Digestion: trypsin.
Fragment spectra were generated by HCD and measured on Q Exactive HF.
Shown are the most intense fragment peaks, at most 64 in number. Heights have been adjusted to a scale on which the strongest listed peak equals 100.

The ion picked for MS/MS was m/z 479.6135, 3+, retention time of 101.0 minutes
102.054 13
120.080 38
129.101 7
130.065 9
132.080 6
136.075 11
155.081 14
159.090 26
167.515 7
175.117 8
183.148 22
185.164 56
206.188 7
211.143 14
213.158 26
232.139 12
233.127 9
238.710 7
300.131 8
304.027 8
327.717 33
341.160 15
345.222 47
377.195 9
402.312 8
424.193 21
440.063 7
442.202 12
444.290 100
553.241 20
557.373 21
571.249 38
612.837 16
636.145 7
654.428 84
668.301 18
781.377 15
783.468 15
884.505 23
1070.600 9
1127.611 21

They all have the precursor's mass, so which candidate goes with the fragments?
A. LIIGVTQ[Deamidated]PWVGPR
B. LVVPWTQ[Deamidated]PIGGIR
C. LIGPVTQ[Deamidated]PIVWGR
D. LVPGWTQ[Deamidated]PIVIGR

Candidate D, LVPGWTQ[Deamidated]PIVIGR. Number of matched b and y ions: 1 for A, 4 for B, 2 for C and 13 for D.

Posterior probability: 0.99
Annotated peaks: 444.290 y4; 654.428 y6; 185.164 a2; 345.222 y3; 571.249 int. PGWTQ[Deamidated]; 327.717 y6^2+; 213.158 b2; 159.090 W immonium; 884.505 y8; 183.148 int. PI-28; 1127.611 y10; 557.373 y5; 668.301 int. PGWTQ[Deamidated]P; 612.837 y11^2+; 783.468 y7; 341.160 int. PGW; 211.143 int. PI; 155.081 int. PG; 232.139 y2; 1070.600 y9; 175.117 y1